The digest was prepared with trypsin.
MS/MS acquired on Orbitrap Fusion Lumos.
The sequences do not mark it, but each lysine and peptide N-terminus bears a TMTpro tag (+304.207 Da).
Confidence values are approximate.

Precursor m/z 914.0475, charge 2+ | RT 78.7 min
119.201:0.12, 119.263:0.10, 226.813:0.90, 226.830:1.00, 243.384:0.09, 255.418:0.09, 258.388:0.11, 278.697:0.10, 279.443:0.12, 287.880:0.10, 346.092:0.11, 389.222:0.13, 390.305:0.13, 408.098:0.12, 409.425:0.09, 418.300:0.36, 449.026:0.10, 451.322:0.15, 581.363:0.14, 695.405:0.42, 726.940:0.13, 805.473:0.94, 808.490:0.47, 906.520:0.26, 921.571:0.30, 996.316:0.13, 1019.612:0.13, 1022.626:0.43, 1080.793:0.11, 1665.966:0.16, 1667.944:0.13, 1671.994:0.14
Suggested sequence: IYNILTPEQK
Assignment confidence: secure, 99%
Mods: only the fixed ones; Molecular formula: C72[13C]14H141N15[15N]4O23; Cleavages seen: 7 of 9; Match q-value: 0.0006
Fragment assignments: a1 at 390.31; b1 at 418.30; y1 at 451.32; b2 at 581.36; b3 at 695.41; y4 at 805.47; b4 at 808.49; y5 at 906.52; b5 at 921.57; y6 at 1019.61; b6 at 1022.63